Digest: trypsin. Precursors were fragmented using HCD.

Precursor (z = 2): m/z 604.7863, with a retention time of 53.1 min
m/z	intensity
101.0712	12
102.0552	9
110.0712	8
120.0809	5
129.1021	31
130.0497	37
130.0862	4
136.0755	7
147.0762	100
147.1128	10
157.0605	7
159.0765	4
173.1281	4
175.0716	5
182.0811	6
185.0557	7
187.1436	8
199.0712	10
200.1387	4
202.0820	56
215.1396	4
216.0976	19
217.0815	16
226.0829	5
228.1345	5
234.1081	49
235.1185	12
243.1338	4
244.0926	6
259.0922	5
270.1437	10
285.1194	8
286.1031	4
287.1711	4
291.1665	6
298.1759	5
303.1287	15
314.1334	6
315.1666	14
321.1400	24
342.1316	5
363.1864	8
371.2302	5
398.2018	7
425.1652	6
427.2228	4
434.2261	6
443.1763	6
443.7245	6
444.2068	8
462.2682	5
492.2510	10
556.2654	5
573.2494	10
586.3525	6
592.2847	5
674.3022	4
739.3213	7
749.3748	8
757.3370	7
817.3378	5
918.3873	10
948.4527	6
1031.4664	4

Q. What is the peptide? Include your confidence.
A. SNIEETTISSQ, almost certain

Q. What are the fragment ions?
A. y1 = 147.0762; y2 = 234.1081; y3 = 321.1400; y4 = 434.2261; b2 = 202.0820; b3 = 315.1666; b4 = 444.2068; b5 = 573.2494; b6 = 674.3022; y1-NH3 = 130.0497; y2-H2O = 216.0976; y2-NH3 = 217.0815; y3-H2O = 303.1287; b2-NH3 = 185.0557; b7-H2O = 757.3370; a3 = 287.1711; SS-H2O internal = 157.0605; SS internal = 175.0716; TI-CO internal = 187.1436; NI-CO internal = 200.1387; TI internal = 215.1396; NI internal = 228.1345; IE internal = 243.1338; EE internal = 259.0922; imm Q = 101.0712; imm E = 102.0552

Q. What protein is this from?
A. Alpha-internexin (INA, Q16352), residues 487 to 497.

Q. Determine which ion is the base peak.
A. m/z 147.0762 is identified as y1, representing the last residue (Q), charge 1+.

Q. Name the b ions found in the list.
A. b2, b3, b4, b5 and b6.

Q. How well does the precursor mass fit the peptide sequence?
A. m/z calculated: 604.7857. Resulting error: +1.0 ppm.